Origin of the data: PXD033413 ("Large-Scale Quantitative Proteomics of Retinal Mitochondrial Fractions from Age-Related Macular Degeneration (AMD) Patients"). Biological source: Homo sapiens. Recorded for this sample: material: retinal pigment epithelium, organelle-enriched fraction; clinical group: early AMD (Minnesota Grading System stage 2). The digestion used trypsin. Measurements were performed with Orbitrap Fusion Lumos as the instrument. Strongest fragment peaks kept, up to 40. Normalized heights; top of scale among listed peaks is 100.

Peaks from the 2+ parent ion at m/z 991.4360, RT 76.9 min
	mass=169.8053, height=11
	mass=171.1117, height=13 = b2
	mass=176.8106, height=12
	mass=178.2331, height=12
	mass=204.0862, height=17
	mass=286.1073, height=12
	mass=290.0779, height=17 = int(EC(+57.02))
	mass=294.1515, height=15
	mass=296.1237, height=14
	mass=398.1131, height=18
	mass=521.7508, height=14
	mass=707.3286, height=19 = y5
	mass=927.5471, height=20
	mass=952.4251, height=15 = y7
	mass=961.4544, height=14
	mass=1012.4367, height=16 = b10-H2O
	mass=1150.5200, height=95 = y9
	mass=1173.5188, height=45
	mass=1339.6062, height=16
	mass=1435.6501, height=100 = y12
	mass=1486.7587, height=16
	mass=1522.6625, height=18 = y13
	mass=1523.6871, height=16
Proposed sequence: GLEC(+57.02)SPSTPTMNSYFYK
Chance of being right: 0.90
Calculated mass: 1980.8598 Da
Share of listed intensity explained: 54%
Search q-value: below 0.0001
Protein match: Protein VAC14 homolog (VAC14, Q08AM6)
Position in protein: 513-529
Species: Homo sapiens
Measured neutral mass: 1980.857 Da